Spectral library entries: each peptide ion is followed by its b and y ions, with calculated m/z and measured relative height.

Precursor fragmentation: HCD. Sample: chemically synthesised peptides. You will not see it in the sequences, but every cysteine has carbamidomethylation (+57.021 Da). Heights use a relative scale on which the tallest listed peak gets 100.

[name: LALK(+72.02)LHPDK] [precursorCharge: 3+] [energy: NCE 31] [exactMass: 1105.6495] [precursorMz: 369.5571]
#m/z	abundance	label
147.113	100	y_1
359.193	64	y_3
497.290	32	y_8²⁺
809.452	32	y_6
609.336	30	y_5
185.128	30	b_2
405.229	26	y_6²⁺
461.771	22	y_7²⁺
496.251	19	y_4
262.140	11	y_2
423.266	3	b_7²⁺
498.329	2	b_4
248.629	1	y_4²⁺
922.536	1	y_7
//

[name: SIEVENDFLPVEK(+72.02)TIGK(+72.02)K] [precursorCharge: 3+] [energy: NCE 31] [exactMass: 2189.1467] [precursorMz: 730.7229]
#m/z	abundance	label
1143.662	100	y_9
572.335	79	y_9²⁺
201.123	49	b_2
330.166	44	b_3
404.250	36	y_3
147.113	33	y_1
947.541	25	y_7
787.347	22	b_7
618.382	22	y_5
818.498	20	y_6
1046.609	17	y_8
558.277	15	b_5
628.877	13	y_10²⁺
429.234	13	b_4
517.334	12	y_4
347.229	11	y_2
1047.499	9	b_9
1256.746	8	y_10
474.274	7	y_7²⁺
934.415	6	b_8
816.946	4	y_13²⁺
1144.552	3	b_10
1022.528	2	b_17²⁺
702.411	2	y_11²⁺
881.467	1	y_14²⁺
//

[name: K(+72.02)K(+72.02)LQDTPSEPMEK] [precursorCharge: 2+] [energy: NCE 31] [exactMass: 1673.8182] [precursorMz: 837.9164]
#m/z	abundance	label
504.249	100	y_4
401.239	67	b_2
817.376	54	y_7
1274.593	38	y_11
514.324	31	b_3
147.113	27	y_1
1033.451	27	y_9
918.424	13	y_8
276.155	12	y_2
1161.509	9	y_10
633.291	6	y_5
642.382	5	b_4
407.196	5	y_3
955.509	5	b_7
1399.677	4	b_11
517.229	3	y_9²⁺
1474.709	2	y_12
764.864	1	b_12²⁺
720.323	1	y_6
757.409	1	b_5
581.258	1	y_10²⁺
700.342	1	b_11²⁺
1171.584	1	b_9
//

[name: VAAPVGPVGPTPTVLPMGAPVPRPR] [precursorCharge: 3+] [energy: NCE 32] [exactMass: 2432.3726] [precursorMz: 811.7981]
#m/z	abundance	label
998.562	100	y_20²⁺
871.990	90	y_17²⁺
970.051	87	y_19²⁺
843.480	64	y_16²⁺
171.113	63	b_2
1096.622	45	y_22²⁺
1048.096	37	y_21²⁺
242.150	23	b_3
921.525	20	y_18²⁺
539.303	16	y_10²⁺
794.953	15	y_15²⁺
175.119	15	y_1
744.429	15	y_14²⁺
495.293	14	b_6
721.447	12	y_6
1077.599	10	y_10
272.172	10	y_2
361.227	9	y_6²⁺
339.203	9	b_4
438.271	7	b_5
849.505	5	y_8
595.845	5	y_11²⁺
691.414	4	b_8
1289.751	3	y_12
1132.141	3	y_23²⁺
425.256	3	y_8²⁺
525.326	2	y_4
645.379	1	y_12²⁺
1167.659	1	y_24²⁺
592.345	1	b_7
748.435	1	b_9
1243.704	1	b_14
946.536	1	b_11
//

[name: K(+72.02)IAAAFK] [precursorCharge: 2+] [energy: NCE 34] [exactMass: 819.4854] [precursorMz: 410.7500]
#m/z	abundance	label
507.293	100	y_5
147.113	100	y_1
294.181	78	y_2
365.218	38	y_3
620.377	33	y_6
436.255	25	y_4
385.245	17	b_3
314.207	15	b_2
456.282	12	b_4
//

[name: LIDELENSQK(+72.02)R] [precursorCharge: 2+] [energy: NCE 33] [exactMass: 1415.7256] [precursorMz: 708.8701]
#m/z	abundance	label
1190.565	100	y_9
833.411	53	y_6
704.369	30	y_5
175.119	29	y_1
946.495	28	y_7
227.175	19	b_2
1075.538	18	y_8
342.202	16	b_3
590.326	14	y_4
471.245	13	b_4
1303.649	9	y_10
503.294	8	y_3
375.235	7	y_2
652.328	3	y_10²⁺
//

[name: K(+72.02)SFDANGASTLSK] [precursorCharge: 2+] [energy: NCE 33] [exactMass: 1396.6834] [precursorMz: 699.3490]
#m/z	abundance	label
1110.543	100	y_11
1197.575	84	y_12
963.474	83	y_10
288.155	71	b_2
848.447	64	y_9
663.367	58	y_7
234.145	54	y_2
777.410	52	y_8
535.309	41	y_5
147.113	38	y_1
435.224	34	b_3
347.229	31	y_3
448.277	28	y_4
550.251	19	b_4
606.346	15	y_6
735.331	6	b_6
//